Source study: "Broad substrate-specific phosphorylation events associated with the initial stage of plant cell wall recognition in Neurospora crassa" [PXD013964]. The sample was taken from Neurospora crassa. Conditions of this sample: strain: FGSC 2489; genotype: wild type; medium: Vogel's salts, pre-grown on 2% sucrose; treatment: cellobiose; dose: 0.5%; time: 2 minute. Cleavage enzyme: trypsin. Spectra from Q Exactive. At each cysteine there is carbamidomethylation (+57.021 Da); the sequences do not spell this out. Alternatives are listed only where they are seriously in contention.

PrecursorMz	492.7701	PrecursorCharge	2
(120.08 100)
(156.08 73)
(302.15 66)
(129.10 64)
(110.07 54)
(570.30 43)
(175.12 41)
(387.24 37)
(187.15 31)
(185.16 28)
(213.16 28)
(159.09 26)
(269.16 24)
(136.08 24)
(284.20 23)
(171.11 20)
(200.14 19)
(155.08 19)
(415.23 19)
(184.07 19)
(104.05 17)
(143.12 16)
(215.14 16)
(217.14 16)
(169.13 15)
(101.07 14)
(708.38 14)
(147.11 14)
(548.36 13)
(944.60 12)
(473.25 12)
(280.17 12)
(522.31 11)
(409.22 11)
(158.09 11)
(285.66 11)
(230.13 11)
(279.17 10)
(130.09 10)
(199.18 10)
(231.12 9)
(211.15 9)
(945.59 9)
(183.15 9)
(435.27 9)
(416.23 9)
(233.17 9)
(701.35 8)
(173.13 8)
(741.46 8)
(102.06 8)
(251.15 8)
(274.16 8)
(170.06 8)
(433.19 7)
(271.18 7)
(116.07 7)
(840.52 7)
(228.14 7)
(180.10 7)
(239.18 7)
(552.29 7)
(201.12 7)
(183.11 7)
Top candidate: IGIMPGFIH [near certain]
Formula: C47H73N11O10S | Theoretical neutral mass: 983.5263 Da | Error: -0.6 ppm | Share of listed intensity explained: 43% | Bonds covered: 7 of 8 | Neutral mass: 983.526 Da | Order taken from the database: I1-G2
Peak assignments:
  120.08 immonium F
  156.08 y1
  302.15 int(GIM)
  110.07 immonium H
  570.30 y5
  269.16 y2
  284.20 b3
  171.11 b2
  415.23 b4
  104.05 immonium M
  143.12 a2
  473.25 y4
  285.66 y5^2
  416.23 y3
  701.35 y6
  251.15 y2-18
  433.19 int(MPGF)